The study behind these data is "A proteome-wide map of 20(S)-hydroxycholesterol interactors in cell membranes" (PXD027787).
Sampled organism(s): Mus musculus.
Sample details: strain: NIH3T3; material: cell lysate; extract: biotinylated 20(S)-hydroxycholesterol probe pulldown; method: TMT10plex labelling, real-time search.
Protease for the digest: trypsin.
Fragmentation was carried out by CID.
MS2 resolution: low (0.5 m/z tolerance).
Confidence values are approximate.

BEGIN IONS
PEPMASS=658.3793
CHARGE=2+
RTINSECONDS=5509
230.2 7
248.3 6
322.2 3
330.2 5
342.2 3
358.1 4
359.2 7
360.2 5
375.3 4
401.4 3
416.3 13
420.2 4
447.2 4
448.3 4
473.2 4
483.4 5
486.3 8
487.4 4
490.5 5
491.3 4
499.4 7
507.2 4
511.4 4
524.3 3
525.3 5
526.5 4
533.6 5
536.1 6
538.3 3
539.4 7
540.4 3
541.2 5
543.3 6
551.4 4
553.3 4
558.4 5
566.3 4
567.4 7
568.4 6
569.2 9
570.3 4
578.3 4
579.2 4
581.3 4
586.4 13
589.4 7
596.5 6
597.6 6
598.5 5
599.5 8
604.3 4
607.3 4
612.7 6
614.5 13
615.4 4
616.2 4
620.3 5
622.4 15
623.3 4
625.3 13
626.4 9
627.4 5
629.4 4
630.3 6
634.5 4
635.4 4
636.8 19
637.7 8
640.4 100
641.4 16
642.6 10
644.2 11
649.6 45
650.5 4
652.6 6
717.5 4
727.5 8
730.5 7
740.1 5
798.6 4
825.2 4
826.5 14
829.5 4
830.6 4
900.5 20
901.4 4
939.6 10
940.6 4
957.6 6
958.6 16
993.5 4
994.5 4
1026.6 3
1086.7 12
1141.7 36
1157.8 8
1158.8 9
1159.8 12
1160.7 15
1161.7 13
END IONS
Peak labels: 589.4 y5, 717.5 y6, 958.6 y8, 486.3 b2, 599.5 b3, 727.5 b4, 826.5 b5, 939.6 b6, 1026.6 b7, 1141.7 b8, 330.2 a1, 649.6 parent-H2O²⁺
Best match: [+229.1629]-QQLQVISDR, 99%
Molecular formula: C53[13C]4H99N16[15N]O18; Monoisotopic mass: 1314.7459 Da; Bond coverage: 8 of 8; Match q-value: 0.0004; Precursor neutral mass: 1314.744 Da; Residues whose order the peaks leave open: none